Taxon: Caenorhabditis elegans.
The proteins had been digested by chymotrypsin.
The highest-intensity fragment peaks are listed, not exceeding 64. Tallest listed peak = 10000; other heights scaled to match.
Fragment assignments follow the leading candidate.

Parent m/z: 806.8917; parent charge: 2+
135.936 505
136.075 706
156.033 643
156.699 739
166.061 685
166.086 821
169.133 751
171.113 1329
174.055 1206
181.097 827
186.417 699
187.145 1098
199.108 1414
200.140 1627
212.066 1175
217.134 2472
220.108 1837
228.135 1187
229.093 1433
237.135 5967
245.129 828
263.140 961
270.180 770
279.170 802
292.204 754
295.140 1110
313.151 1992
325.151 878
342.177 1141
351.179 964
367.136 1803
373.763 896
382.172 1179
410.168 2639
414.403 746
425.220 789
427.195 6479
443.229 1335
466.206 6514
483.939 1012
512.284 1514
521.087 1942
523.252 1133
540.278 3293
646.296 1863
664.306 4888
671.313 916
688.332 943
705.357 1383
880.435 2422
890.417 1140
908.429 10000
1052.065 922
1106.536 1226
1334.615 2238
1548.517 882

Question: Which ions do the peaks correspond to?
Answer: 166.086: y1; 237.135: b2; 279.170: y2; 295.140: int(PTN-H2O); 313.151: int(PTN); 342.177: int(NNI); 351.179: b3; 367.136: int(HND); 427.195: int(PTNN); 443.229: int(PTPF); 466.206: b4; 540.278: int(PTPFP); 646.296: b6-H2O; 664.306: b6; 671.313: int(PFPTNN); 688.332: y6-NH3; 705.357: y6; 880.435: a8; 890.417: b8-H2O; 908.429: b8; 1106.536: b10; 1334.615: b12

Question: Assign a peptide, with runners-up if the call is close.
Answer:
* VHNDPTPFPTNNIF	99%

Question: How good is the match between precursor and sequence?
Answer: m/z (calc) = 806.8914; error = +0.4 ppm.

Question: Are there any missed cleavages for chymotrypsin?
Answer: There are none.

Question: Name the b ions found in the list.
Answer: b2, b3, b4, b6, b8, b10 and b12.

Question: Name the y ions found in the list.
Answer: y1, y2 and y6.